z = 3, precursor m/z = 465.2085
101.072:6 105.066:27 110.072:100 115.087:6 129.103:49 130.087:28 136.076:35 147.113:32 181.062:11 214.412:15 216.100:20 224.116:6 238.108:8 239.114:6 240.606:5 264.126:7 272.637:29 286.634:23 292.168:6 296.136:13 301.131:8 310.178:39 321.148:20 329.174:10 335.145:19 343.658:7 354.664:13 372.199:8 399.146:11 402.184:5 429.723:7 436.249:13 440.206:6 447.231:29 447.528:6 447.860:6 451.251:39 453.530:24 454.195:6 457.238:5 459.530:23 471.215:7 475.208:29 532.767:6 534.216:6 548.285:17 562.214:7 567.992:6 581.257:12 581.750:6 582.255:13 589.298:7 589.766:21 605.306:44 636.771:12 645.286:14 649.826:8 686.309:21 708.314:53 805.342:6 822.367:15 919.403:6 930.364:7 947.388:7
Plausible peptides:
1. SQRCPNCGTHYK [near certain, 99%]
Molecular formula: C56H88N20O18S2; Explained intensity: 70%; Cleavages seen: 10 of 11; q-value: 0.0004; Measured neutral mass: 1392.604 Da; Peptide ends: one end was not made by the enzyme
Fragment ions:
110.072	immonium H
708.314	y6
129.103	y1-H2O
605.306	y5
310.178	y2
136.076	immonium Y
147.113	y1
447.231	y3
475.208	b4
130.087	y1-NH3
459.530	precursor-NH3³⁺
286.634	b5²⁺
686.309	b6
589.766	y10²⁺
216.100	b2
335.145	b6-NH3²⁺
548.285	y4
822.367	y7
645.286	y11-NH3²⁺
296.136	GTH internal
354.664	y6²⁺
581.257	y10-NH3²⁺
399.146	CGTH internal
372.199	b3
238.108	b4²⁺
301.131	HY internal
343.658	b6²⁺
930.364	b9-NH3
471.215	RCPN internal
947.388	b9
805.342	y7-NH3
534.216	b10-NH3²⁺
239.114	TH internal
101.072	immonium Q
919.403	y8
292.168	y2-H2O

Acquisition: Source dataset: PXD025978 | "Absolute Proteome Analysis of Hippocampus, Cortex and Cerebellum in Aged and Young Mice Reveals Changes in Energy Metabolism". The sample derives from Mus musculus. Sample conditions: strain: C57BL/10J; extract: SDS lysate, MED FASP LysC and trypsin digest. Digestion: trypsin. Fragmentation was carried out by HCD, with Q Exactive HF as the instrument.